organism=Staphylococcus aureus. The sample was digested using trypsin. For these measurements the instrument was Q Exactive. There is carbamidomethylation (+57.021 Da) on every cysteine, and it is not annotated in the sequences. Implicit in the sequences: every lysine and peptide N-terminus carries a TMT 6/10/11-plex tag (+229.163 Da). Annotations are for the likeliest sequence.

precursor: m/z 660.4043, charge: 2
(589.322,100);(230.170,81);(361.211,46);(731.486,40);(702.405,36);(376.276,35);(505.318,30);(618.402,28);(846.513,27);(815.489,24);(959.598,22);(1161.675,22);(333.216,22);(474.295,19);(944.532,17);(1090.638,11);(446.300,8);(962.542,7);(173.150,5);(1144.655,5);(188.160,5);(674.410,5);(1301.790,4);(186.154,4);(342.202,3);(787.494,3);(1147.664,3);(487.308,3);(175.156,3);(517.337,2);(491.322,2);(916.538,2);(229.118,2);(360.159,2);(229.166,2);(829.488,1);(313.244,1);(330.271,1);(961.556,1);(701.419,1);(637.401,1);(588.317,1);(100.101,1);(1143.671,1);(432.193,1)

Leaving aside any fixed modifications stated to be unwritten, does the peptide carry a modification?
None.

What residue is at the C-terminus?
K, lysine.

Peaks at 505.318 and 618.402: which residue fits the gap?
Observed difference: 113.084. Matching residue: leucine or isoleucine (L/I). Residue mass: 113.084.

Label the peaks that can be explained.
376.28  y(1) +K
505.32  y(2) +E
618.40  y(3) +I
731.49  y(4) +I
846.51  y(5) +D
959.60  y(6) +I
361.21  b(1) +M
474.30  b(2) +I
589.32  b(3) +D
702.41  b(4) +I
815.49  b(5) +I
944.53  b(6) +E
487.31  y(2)-H2O
829.49  y(5)-NH3
333.22  a(1)
446.30  a(2)
674.41  a(4)
787.49  a(5)
916.54  a(6)
229.12  int. ID
342.20  int. IDI
230.17  cleaved tag

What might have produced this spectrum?
MIDIIEK (0.99)